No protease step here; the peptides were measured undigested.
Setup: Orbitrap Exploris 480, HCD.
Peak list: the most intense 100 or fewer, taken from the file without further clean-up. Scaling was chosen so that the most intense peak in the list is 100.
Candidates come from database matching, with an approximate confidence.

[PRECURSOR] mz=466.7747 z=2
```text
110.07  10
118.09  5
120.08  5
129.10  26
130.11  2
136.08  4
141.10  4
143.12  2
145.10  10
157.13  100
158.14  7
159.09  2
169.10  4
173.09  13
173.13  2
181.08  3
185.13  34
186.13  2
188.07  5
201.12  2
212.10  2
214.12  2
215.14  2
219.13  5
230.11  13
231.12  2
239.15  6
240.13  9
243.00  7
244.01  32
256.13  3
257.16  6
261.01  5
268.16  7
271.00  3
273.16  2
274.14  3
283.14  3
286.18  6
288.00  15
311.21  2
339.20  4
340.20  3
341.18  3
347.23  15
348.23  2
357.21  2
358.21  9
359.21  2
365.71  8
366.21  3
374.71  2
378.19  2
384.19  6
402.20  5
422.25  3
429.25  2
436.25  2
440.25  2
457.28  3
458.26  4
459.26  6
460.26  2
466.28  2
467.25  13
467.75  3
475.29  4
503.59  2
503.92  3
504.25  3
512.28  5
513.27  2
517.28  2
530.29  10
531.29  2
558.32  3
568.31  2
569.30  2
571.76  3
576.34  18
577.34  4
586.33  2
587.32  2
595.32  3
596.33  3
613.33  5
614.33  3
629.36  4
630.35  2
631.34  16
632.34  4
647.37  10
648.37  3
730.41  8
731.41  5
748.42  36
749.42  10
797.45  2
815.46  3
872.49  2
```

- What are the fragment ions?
  118.09 [y(1)], 219.13 [y(2)], 347.23 [y(3)], 475.29 [y(4)], 576.34 [y(5)], 647.37 [y(6)], 748.42 [y(7)], 374.71 [y(7)^2+], 185.13 [b(2)], 286.18 [b(3)], 357.21 [b(4)], 458.26 [b(5)], 815.46 [b(8)], 201.12 [y(2)-H2O], 457.28 [y(4)-H2O], 558.32 [y(5)-H2O], 629.36 [y(6)-H2O], 730.41 [y(7)-H2O], 365.71 [y(7)-H2O^2+], 422.25 [y(8)-H2O^2+], 268.16 [b(3)-H2O], 339.20 [b(4)-H2O], 440.25 [b(5)-H2O], 568.31 [b(6)-H2O], 797.45 [b(8)-H2O], 157.13 [a(2)], 145.10 [int(TA-CO)], 173.09 [int(TA)], 212.10 [int(TQ-H2O)], 215.14 [int(IT)], 230.11 [int(TQ)], 256.13 [int(TAT-H2O)], 257.16 [int(QK)], 274.14 [int(TAT)], 340.20 [int(TQK-H2O)], 358.21 [int(TQK)], 402.20 [int(TATQ)], 429.25 [int(ATQK)], 158.14 [a(2) M+1], 186.13 [b(2) M+1], 231.12 [int(TQ) M+1], 348.23 [y(3) M+1], 359.21 [int(TQK) M+1], 366.21 [y(7)-H2O^2+ M+1], 577.34 [y(5) M+1], 648.37 [y(6) M+1], 731.41 [y(7)-H2O M+1], 749.42 [y(7) M+1]

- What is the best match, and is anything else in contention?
  AITATQKTV
P(correct): 99%

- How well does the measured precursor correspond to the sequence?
  A theoretical m/z of 466.7742 puts the error at +1.1 ppm.

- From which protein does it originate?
  Glyceraldehyde-3-phosphate dehydrogenase (GAPDH, P04406, Homo sapiens), residues 180 to 188.

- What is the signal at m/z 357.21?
  At m/z 357.21: b(4), corresponding to the first 4 residues (AITA), charge 1+.